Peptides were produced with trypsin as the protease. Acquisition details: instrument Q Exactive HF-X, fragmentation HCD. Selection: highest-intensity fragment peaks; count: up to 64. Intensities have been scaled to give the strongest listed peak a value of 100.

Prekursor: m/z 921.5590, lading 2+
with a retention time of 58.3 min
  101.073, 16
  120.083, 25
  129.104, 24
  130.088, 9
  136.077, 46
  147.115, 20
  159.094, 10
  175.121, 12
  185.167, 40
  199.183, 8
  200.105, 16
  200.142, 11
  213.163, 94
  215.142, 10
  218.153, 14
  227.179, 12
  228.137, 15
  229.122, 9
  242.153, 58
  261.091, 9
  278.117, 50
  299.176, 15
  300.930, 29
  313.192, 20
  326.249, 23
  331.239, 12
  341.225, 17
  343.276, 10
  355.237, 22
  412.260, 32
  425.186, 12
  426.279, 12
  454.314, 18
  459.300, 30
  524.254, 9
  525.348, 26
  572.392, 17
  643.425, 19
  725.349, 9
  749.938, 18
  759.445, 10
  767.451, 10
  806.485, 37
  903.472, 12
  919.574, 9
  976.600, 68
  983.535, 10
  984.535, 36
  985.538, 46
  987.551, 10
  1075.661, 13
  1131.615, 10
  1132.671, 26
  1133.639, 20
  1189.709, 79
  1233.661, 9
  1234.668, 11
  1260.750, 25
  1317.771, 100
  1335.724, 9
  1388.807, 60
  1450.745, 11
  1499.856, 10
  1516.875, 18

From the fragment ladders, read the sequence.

Precursor at m/z 921.5590 and 2+, hence neutral mass 1841.103 Da.

Reading from the C-terminal end, the y series starts at water plus a proton (19.018):
y1 147.115: +128.097 = K
y2 218.153: +71.038 = A
y3 331.239: +113.086 = L/I
y4 459.300: +128.061 = Q
y5 572.392: +113.092 = L/I
y6 643.425: +71.033 = A
y7 806.485: +163.060 = Y
y8 919.574: +113.089 = L/I
y9 976.600: +57.026 = G
y10 1075.661: +99.061 = V
y(n) 1189.709: +114.048 = possibly N, or G + G
y(n) 1260.750: +71.041 = A
y(n) 1317.771: +57.021 = G
y(n) 1388.807: +71.036 = A
y(n) 1516.875: +128.068 = Q
MH+ minus the last y ion: 325.24 = a gap, left open

b ladder, starting at 1.007 for a proton, read from the N-terminus:
b2 213.163: +212.156 = perhaps L/I + V (order unknown)
b3 326.249: +113.086 = L/I
b4 454.314: +128.065 = Q
b5 525.348: +71.034 = A
b(n) 767.451: +242.103 = perhaps N + Q (order unknown)

The steps fix [212.156 Da]LQAGA[114.048 Da]VGLYALQLAK, where a mass stands for residues that they leave open. Any L could be I.

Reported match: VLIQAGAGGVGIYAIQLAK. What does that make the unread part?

Gap 212.156 -> VL (212.152)
Gap 114.048 -> GG (114.043)
Calculated mass 1841.077 Da; observed 1841.103 Da.

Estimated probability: 99%
Peak annotations: 101.073 = immonium Q, 129.104 = y1-H2O, 130.088 = y1-NH3, 136.077 = immonium Y, 147.115 = y1, 185.167 = a2, 199.183 = int(LI-CO), 200.105 = int(QA), 200.142 = y2-H2O, 213.163 = b2, 218.153 = y2, 227.179 = int(LI), 242.153 = int(IQ), 313.192 = int(IQA), 326.249 = b3, 331.239 = y3, 355.237 = int(LIQ), 426.279 = int(LIQA), 454.314 = b4, 459.300 = y4, 525.348 = b5, 572.392 = y5, 643.425 = y6, 767.451 = b9, 806.485 = y7, 919.574 = y8, 976.600 = y9, 1075.661 = y10, 1189.709 = y12, 1260.750 = y13, 1317.771 = y14, 1388.807 = y15, 1499.856 = y16-NH3, 1516.875 = y16